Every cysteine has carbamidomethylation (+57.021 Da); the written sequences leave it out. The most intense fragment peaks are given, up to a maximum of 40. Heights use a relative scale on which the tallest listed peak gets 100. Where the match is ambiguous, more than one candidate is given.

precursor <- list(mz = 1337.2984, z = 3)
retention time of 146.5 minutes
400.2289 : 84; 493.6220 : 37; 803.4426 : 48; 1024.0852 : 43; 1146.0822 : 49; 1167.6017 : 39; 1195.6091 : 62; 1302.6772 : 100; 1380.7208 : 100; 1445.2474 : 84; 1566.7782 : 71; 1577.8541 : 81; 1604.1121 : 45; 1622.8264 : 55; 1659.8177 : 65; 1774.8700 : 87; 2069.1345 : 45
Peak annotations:
m/z 400.23: y4
m/z 803.44: y7 +QFK
m/z 1146.08: y19^2
m/z 1195.61: y20^2 +V
m/z 1302.68: y22^2 +TL
m/z 1380.72: y24^2 +GV
m/z 1566.78: y27^2 +DEQ
Proposed sequence: ADLYDDGQDEQGVTLVQDLEDIWEQAFLQFKPGAR (low, 60%)

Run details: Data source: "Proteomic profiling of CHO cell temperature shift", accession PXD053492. The sample comes from Cricetulus griseus. Sample conditions: strain: CHO-K1 (monoclonal antibody producing); material: cells; medium: SFM-II; treatment: temperature shift to 31 °C. Enzymatic digestion was performed using trypsin. Tandem mass spectra were obtained on Orbitrap Eclipse by means of HCD fragmentation.